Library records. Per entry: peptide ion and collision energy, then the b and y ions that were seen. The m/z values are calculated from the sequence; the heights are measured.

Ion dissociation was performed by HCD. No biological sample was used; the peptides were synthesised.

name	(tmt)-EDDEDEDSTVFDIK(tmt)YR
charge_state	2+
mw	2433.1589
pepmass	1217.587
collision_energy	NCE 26
n	m/z (Th)	abundance	ion
1	175.119	11	y1
2	359.213	7	b1
3	474.240	29	b2
4	589.267	43	b3
5	679.388	7	y9^2
6	718.309	12	b4
7	801.422	11	y11^2
8	808.524	100	y4
9	833.336	55	b5
10	923.457	12	y13^2
11	962.379	14	b6
12	980.971	23	y14^2
13	1038.484	16	y15^2
14	1070.620	9	y6
15	1077.406	56	b7
16	1357.768	27	y9
17	1626.649	12	b12

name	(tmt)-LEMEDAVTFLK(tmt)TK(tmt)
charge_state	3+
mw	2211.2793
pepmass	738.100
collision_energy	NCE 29
n	m/z (Th)	abundance	ion
1	343.254	26	b1
2	376.276	24	y1
3	417.794	15	y3^2
4	472.297	27	b2
5	474.336	24	y4^2
6	477.323	38	y2
7	547.871	25	y5^2
8	598.394	26	y6^2
9	603.337	7	b3
10	647.929	10	y7^2
11	683.447	100	y8^2
12	740.961	21	y9^2
13	805.482	14	y10^2
14	834.581	19	y3
15	847.407	43	b5
16	868.489	30	b11^2
17	871.002	31	y11^2
18	918.444	11	b6
19	919.013	13	b12^2
20	935.523	23	y12^2
21	947.665	7	y4
22	1017.512	10	b7
23	1094.734	5	y5

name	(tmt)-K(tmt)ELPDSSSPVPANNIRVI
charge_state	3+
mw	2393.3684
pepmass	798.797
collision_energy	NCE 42
n	m/z (Th)	abundance	ion
1	231.170	4	y2
2	294.218	8	b1^2
3	358.739	88	b2^2
4	387.271	8	y3
5	415.281	36	b3^2
6	448.769	5	y8^2
7	463.807	6	b4^2
8	500.355	7	y4
9	521.321	100	b5^2
10	564.837	26	b6^2
11	587.428	15	b1
12	590.346	2	y11^2
13	608.353	22	b7^2
14	614.398	6	y5
15	633.862	9	y12^2
16	651.869	20	b8^2
17	700.395	2	b9^2
18	716.471	26	b2
19	728.441	12	y6
20	749.930	5	b10^2
21	798.456	26	b11^2
22	799.478	18	y7
23	829.555	15	b3
24	896.531	68	y8
25	995.600	6	y9
26	1041.635	8	b5
27	1092.652	21	y10
28	1128.667	3	b6
29	1179.684	5	y11
30	1215.698	3	b7
31	1266.716	4	y12
32	1302.731	3	b8
33	1353.749	9	y13
34	1565.828	4	y15

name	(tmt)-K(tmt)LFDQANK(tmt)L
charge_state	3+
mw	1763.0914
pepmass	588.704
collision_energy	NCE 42
n	m/z (Th)	abundance	ion
1	132.102	1	y1
2	294.218	17	b1^2
3	350.760	15	b2^2
4	424.294	13	b3^2
5	481.807	100	b4^2
6	489.360	13	y2
7	545.837	21	b5^2
8	581.355	8	b6^2
9	587.428	11	b1
10	603.403	17	y3
11	638.377	10	b7^2
12	674.440	16	y4
13	700.512	5	b2
14	802.498	18	y5
15	847.581	2	b3
16	917.525	8	y6
17	962.608	13	b4
18	1064.594	6	y7
19	1090.666	4	b5
20	1161.703	3	b6
21	1177.678	5	y8
22	1275.746	3	b7

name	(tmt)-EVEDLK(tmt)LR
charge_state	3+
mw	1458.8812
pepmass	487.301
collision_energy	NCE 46
n	m/z (Th)	abundance	ion
1	175.119	100	y1
2	288.203	14	y2
3	323.234	1	y3^2
4	359.213	81	b1
5	379.776	33	y4^2
6	437.290	5	y5^2
7	458.281	40	b2
8	501.811	2	y6^2
9	551.345	5	y7^2
10	586.850	6	b6^2
11	587.324	28	b3
12	645.461	2	y3
13	702.351	92	b4
14	758.545	4	y4
15	815.435	11	b5
16	873.572	2	y5
17	1002.615	3	y6
18	1101.683	3	y7

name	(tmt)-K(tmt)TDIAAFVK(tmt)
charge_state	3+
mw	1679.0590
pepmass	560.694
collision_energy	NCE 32
n	m/z (Th)	abundance	ion
1	294.218	3	b1^2
2	344.742	2	b2^2
3	376.276	18	y1
4	402.255	100	b3^2
5	458.797	18	b4^2
6	475.344	18	y2
7	494.316	34	b5^2
8	529.834	33	b6^2
9	603.368	22	b7^2
10	622.413	18	y3
11	652.903	8	b8^2
12	693.450	17	y4
13	764.487	18	y5
14	803.503	3	b3
15	877.571	22	y6
16	916.587	1	b4
17	987.624	2	b5
18	992.598	1	y7
19	1058.661	3	b6
20	1093.646	2	y8
21	1205.729	3	b7
22	1304.798	1	b8

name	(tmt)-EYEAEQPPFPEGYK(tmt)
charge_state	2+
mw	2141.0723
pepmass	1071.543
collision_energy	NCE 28
n	m/z (Th)	abundance	ion
1	359.213	8	b1
2	376.276	10	y1
3	522.276	6	b2
4	539.339	2	y2
5	582.319	13	y8^2
6	596.361	13	y3
7	651.319	13	b3
8	722.356	10	b4
9	725.403	2	y4
10	822.456	36	y5
11	851.398	30	b5
12	969.524	4	y6
13	979.457	100	b6
14	1066.577	15	y7
15	1076.510	6	b7
16	1163.630	95	y8
17	1291.688	6	y9
18	1320.631	12	b9
19	1420.731	4	y10
20	1491.768	3	y11
21	1546.726	3	b11
22	1620.811	1	y12

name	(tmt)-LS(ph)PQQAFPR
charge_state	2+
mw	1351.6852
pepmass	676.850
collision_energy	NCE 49
n	m/z (Th)	abundance	ion
1	175.119	90	y1
2	272.172	94	y2
3	343.254	100	b1
4	419.240	26	y3
5	490.277	26	y4
6	510.253	9	b2
7	618.336	14	y5
8	735.364	11	b4
9	746.394	7	y6
10	843.447	38	y7

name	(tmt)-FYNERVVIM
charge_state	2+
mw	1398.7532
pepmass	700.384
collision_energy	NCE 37
n	m/z (Th)	abundance	ion
1	150.058	10	y1
2	263.142	19	y2
3	377.239	58	b1
4	470.248	100	b5^2
5	519.782	33	b6^2
6	540.302	44	b2
7	569.316	83	b7^2
8	617.380	46	y5
9	625.858	62	b8^2
10	654.345	58	b3
11	783.387	50	b4
12	860.466	19	y7
13	1023.529	75	y8
14	1137.625	8	b7

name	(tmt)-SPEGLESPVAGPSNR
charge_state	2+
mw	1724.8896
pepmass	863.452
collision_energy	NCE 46
n	m/z (Th)	abundance	ion
1	175.119	67	y1
2	289.162	12	y2
3	317.202	100	b1
4	376.194	4	y3
5	414.255	2	b2
6	473.247	24	y4
7	530.268	34	y5
8	543.298	35	b3
9	600.319	70	b4
10	601.305	34	y6
11	700.374	4	y7
12	713.403	40	b5
13	797.426	29	y8
14	842.446	37	b6
15	884.458	34	y9
16	929.478	24	b7
17	1013.501	7	y10
18	1026.531	2	b8
19	1125.599	3	b9
20	1126.585	3	y11
21	1183.607	12	y12
22	1312.649	2	y13
23	1409.702	8	y14